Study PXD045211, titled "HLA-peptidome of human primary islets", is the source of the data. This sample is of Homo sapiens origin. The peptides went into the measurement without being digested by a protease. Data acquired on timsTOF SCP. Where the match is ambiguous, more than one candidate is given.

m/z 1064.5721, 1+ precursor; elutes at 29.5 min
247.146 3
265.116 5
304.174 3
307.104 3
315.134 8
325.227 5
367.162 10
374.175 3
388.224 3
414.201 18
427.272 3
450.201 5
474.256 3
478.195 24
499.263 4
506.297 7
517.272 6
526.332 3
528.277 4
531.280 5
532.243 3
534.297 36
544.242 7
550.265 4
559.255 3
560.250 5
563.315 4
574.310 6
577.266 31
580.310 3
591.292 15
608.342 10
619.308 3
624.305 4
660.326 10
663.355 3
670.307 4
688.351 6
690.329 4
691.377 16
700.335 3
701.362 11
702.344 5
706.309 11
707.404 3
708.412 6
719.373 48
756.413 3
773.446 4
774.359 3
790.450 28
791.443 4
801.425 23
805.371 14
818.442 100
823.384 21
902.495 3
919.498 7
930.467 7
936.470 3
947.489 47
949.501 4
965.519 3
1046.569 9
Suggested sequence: KIYEGQVEV
Confidence: 0.99
PTMs: none
Formula: C48H77N11O16
Error: +9.3 ppm
Intensity explained: 69%
Bonds covered: 8 of 8
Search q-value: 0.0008
Protein's organism: Homo sapiens
Observed mass: 1063.565 Da
Order not fixed by the main ion series: none
Ion assignments: 315.134 = int(EGQ), 414.201 = int(EGQV), 474.256 = y4, 478.195 = int(YEGQ), 506.297 = a4, 517.272 = b4-NH3, 531.280 = y5, 534.297 = b4, 660.326 = y6, 691.377 = a6, 701.362 = b6-H2O, 702.344 = b6-NH3, 719.373 = b6, 790.450 = a7, 791.443 = a7 13C, 801.425 = b7-NH3, 805.371 = y7-H2O, 818.442 = b7, 823.384 = y7, 919.498 = a8, 930.467 = b8-NH3, 936.470 = y8, 947.489 = b8, 1046.569 = parent-H2O